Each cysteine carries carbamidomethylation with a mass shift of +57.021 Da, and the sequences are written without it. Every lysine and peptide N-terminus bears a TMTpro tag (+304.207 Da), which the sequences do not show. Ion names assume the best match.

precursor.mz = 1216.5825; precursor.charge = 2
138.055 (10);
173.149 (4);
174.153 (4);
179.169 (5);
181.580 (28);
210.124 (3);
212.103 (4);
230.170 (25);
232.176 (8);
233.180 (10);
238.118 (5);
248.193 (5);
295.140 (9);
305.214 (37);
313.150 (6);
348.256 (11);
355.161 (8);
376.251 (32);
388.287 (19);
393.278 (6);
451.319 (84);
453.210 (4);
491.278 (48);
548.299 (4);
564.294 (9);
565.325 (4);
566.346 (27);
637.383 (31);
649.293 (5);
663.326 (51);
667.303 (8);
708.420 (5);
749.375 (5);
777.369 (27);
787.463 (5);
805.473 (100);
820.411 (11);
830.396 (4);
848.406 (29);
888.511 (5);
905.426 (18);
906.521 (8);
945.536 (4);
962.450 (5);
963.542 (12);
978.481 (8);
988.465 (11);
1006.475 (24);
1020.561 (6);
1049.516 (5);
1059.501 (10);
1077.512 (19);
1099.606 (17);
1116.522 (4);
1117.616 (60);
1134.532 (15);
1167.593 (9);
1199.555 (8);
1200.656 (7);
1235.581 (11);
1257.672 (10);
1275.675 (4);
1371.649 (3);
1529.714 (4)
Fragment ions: 451.32 -> y1 +K | 566.35 -> y2 +D | 637.38 -> y3 +A | 708.42 -> y4 +A | 805.47 -> y5 +P | 906.52 -> y6 +T | 963.54 -> y7 +G | 1020.56 -> y8 +G | 1117.62 -> y9 +P | 376.25 -> b1 +A | 491.28 -> b2 +D | 548.30 -> b3 +G | 663.33 -> b4 +D | 777.37 -> b5 +N | 848.41 -> b6 +A | 905.43 -> b7 +G | 1006.48 -> b8 +T | 1077.51 -> b9 +A | 1134.53 -> b10 +G | 787.46 -> y5-H2O | 888.51 -> y6-H2O | 945.54 -> y7-H2O | 1099.61 -> y9-H2O | 1200.66 -> y10-H3PO4 | 1257.67 -> y11-H3PO4 | 962.45 -> y18-H2O(2+) | 830.40 -> b6-H2O | 988.47 -> b8-H2O | 1059.50 -> b9-H2O | 1116.52 -> b10-H2O | 1371.65 -> b13-H3PO4 | 1529.71 -> b15-H3PO4 | 348.26 -> a1 | 749.38 -> a5 | 820.41 -> a6 | 978.48 -> a8 | 1049.52 -> a9 | 1167.59 -> precursor-H3PO4(2+) | 212.10 -> int PGG | 313.15 -> int PGGT | 355.16 -> int PAAD | 305.21 -> tag ion
ID: ADGDNAGTAGT[Phospho]PGGTPAADK (confident)
Formula: C85[13C]14H161N24[15N]4O40P | Monoisotopic mass: 2431.1514 Da | Matched intensity: 81% | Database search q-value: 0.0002 | Organism: Mus musculus | Stretches of unproven order: none

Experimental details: This sample is of Mus musculus origin. The sample: material: bone marrow-derived macrophages. Protease: trypsin. Spectra from Orbitrap Eclipse, fragmentation method HCD.